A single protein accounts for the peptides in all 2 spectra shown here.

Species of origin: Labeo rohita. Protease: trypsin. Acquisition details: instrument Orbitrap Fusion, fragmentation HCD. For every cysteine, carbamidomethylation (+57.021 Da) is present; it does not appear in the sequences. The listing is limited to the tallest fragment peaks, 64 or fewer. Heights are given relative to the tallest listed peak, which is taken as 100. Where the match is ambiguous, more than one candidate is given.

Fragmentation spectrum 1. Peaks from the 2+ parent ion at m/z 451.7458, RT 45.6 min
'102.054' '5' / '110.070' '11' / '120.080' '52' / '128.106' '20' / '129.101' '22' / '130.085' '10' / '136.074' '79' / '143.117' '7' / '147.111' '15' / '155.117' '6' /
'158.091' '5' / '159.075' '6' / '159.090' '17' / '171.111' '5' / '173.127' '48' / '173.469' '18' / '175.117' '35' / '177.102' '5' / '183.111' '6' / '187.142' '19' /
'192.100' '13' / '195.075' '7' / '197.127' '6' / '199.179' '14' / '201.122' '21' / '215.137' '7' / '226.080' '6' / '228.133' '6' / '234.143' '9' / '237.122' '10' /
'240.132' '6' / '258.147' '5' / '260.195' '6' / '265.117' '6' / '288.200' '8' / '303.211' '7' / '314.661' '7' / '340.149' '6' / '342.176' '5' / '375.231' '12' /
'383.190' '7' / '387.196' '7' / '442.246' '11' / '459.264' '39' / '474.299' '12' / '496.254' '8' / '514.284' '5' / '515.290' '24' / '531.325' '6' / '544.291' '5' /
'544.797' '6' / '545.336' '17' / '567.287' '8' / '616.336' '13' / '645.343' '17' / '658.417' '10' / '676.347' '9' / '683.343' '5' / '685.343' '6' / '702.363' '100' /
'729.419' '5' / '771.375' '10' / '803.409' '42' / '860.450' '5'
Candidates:
#1 VTGWGNLR: 0.99
Ion assignments: 158.091 y1-NH3+; 159.090 immonium W; 173.127 a2+; 175.117 y1+; 183.111 b2-H2O+; 201.122 b2+; 240.132 b3-H2O+; 288.200 y2+; 314.661 y5-NH3++; 459.264 y4+; 645.343 y5+; 702.363 y6+; 803.409 y7+

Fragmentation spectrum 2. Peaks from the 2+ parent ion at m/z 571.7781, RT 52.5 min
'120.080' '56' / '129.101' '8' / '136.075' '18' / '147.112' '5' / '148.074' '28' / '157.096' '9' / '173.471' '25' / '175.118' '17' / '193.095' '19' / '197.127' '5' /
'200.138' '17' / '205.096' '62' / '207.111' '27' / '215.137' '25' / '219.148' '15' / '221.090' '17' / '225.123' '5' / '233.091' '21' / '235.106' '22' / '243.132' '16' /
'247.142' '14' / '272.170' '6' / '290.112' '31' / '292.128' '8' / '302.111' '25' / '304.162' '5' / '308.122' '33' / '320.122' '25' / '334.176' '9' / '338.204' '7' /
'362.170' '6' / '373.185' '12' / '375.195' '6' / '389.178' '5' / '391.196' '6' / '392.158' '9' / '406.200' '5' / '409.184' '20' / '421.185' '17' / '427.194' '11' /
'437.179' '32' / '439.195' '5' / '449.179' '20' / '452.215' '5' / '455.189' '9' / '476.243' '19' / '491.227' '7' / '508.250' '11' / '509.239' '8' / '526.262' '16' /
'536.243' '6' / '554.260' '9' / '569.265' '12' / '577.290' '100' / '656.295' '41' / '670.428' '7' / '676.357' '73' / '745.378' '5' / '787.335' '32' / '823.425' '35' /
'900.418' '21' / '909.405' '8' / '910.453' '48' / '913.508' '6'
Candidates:
#1 ELLMSYSGSR: 0.99
Ion assignments: 136.075 immonium Y; 175.118 y1+; 215.137 a2+; 225.123 b2-H2O+; 243.132 b2+; 338.204 b3-H2O+; 389.178 y4-NH3+; 406.200 y4+; 569.265 y5+; 656.295 y6+; 787.335 y7+; 900.418 y8+

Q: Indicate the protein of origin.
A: Prothrombin (ROHU_026980, A0A498MAL1).

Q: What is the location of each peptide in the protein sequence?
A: ELLMSYSGSR (275-284), VTGWGNLR (422-429).

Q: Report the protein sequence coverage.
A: Sequence coverage: 18/932 residues, 2%.